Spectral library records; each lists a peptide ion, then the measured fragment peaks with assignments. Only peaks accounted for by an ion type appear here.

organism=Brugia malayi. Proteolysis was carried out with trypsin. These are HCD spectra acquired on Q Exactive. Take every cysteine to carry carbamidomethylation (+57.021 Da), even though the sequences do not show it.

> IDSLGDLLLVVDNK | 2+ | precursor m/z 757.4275
129.102 : 56 = y1-H2O
147.112 : 13 = y1
199.180 : 12 = int(LL-CO)
201.123 : 78 = a2
227.174 : 37 = int(LL)
229.117 : 100 = b2
261.155 : 64 = y2
286.138 : 55 = int(LGD)
298.139 : 71 = b3-H2O
316.149 : 49 = b3
373.169 : 17 = int(DSLG)
376.181 : 53 = y3
399.222 : 18 = int(LGDL)
475.249 : 54 = y4
574.317 : 35 = y5
687.398 : 46 = y6
748.412 : 17 = parent-H2O 2+
800.480 : 21 = y7
827.441 : 11 = b8
913.566 : 17 = y8
1085.610 : 57 = y10
1285.727 : 14 = y12
Conf.: 99%

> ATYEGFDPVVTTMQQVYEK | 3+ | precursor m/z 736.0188
101.071 : 14 = imm. Q
104.053 : 12 = imm. M
120.080 : 23 = imm. F
129.102 : 13 = y1-H2O
130.086 : 14 = y1-NH3
136.075 : 100 = imm. Y
145.096 : 14 = a2
147.112 : 19 = y1
169.132 : 23 = int(PV-CO)
173.091 : 12 = b2
187.070 : 8 = int(EG)
197.127 : 17 = int(PV)
237.122 : 10 = int(TY-CO)
258.143 : 12 = y2-H2O
260.105 : 11 = int(MQ)
265.117 : 18 = int(TY)
276.154 : 11 = y2
293.111 : 23 = int(YE)
312.153 : 8 = int(DPV)
318.143 : 14 = b3-H2O
350.132 : 7 = int(YEG)
388.162 : 7 = int(MQQ)
439.216 : 21 = y3
538.284 : 12 = y4
666.342 : 9 = y5
784.307 : 12 = b7
794.400 : 15 = y6
925.439 : 15 = y7
980.433 : 14 = b9
1026.489 : 13 = y8
1127.537 : 17 = y9
1226.602 : 10 = y10
Conf.: 99%